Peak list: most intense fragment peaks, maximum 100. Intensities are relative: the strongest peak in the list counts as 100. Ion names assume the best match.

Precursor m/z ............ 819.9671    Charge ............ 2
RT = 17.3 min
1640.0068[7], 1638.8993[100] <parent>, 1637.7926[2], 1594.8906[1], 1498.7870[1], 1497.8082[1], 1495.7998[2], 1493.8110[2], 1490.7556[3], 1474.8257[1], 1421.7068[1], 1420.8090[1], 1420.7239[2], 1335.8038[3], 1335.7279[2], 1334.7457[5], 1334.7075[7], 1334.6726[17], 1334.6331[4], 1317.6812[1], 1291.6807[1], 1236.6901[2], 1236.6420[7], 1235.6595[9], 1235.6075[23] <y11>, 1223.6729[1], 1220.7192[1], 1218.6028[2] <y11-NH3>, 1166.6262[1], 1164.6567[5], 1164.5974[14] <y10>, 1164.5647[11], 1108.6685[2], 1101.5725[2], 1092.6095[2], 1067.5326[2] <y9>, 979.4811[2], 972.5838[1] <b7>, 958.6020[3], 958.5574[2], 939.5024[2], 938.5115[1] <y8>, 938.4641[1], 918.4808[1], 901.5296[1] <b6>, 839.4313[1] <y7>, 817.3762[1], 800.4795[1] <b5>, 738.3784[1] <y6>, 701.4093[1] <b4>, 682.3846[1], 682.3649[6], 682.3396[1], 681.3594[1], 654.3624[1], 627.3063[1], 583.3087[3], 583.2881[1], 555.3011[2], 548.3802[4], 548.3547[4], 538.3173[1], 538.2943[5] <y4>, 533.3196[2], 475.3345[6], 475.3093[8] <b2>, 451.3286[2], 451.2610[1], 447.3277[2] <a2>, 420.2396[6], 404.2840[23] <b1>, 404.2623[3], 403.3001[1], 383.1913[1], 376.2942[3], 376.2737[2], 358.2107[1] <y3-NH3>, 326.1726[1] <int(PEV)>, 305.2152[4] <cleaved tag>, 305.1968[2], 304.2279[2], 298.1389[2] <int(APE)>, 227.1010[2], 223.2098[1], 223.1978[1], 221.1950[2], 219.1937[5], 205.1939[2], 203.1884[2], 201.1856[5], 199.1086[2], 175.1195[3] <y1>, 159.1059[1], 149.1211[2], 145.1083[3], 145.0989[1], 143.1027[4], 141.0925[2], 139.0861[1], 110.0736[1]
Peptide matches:
#1 [+304.2054]-VAPEVTAEYTVR (prob. 99%)
PTMs: an iTRAQ 8-plex tag on the N-terminus; Monoisotopic mass: 1637.8931 Da; Backbone bonds with an ion: 9 of 11; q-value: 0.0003; Protein: Fructose-bisphosphate aldolase (Ahy_A06g028028, A0A445CQ94); Stretches of unproven order: Y9-V11

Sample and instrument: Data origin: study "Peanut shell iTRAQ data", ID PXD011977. This sample is of Arachis hypogaea origin. Sample details: run type: fraction series; material: shell; extract: high-pH reversed-phase peptide fraction; itraq channels: mixed treatment conditions. Digestion: trypsin. Acquisition was done on TripleTOF 5600.